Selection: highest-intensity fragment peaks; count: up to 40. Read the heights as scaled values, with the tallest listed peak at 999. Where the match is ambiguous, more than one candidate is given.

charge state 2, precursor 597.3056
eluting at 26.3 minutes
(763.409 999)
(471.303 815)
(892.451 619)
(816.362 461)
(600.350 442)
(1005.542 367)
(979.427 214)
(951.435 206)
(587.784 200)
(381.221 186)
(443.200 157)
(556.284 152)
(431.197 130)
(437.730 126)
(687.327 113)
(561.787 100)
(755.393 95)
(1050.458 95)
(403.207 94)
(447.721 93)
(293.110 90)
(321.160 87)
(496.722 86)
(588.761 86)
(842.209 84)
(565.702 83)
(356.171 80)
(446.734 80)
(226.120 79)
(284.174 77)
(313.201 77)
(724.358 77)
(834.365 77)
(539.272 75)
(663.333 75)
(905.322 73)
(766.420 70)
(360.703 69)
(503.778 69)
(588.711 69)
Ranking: {"GMLEYEPAKR": "99%"}
PTMs: none
Explained intensity: 49%
Cleavages seen: 5 of 9
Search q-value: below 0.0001
Source protein: Serine/threonine-protein kinase STK11 (STK11, Q15831)
Location: 288-297
Measured neutral mass: 1192.597 Da
Residues the ladder does not order: G1-M2, P7-R10
Annotation:
(763.409 999) (y6)
(471.303 815) (y4)
(892.451 619) (y7)
(816.362 461) (n/a)
(600.350 442) (y5)
(1005.542 367) (y8)
(979.427 214) (n/a)
(951.435 206) (n/a)
(587.784 200) (n/a)
(381.221 186) (n/a)
(443.200 157) (n/a)
(556.284 152) (n/a)
(431.197 130) (b4)
(437.730 126) (y7-H2O(2+))
(687.327 113) (n/a)
(561.787 100) (n/a)
(755.393 95) (n/a)
(1050.458 95) (n/a)
(403.207 94) (n/a)
(447.721 93) (n/a)
(293.110 90) (n/a)
(321.160 87) (n/a)
(496.722 86) (n/a)
(588.761 86) (n/a)
(842.209 84) (n/a)
(565.702 83) (n/a)
(356.171 80) (n/a)
(446.734 80) (y7(2+))
(226.120 79) (n/a)
(284.174 77) (n/a)
(313.201 77) (n/a)
(724.358 77) (n/a)
(834.365 77) (n/a)
(539.272 75) (n/a)
(663.333 75) (n/a)
(905.322 73) (n/a)
(766.420 70) (n/a)
(360.703 69) (n/a)
(503.778 69) (n/a)
(588.711 69) (n/a)

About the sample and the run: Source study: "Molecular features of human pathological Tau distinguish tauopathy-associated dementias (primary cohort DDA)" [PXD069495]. Species of origin: Homo sapiens. Enzymatic digestion was performed using trypsin. The measurements were made on timsTOF Pro.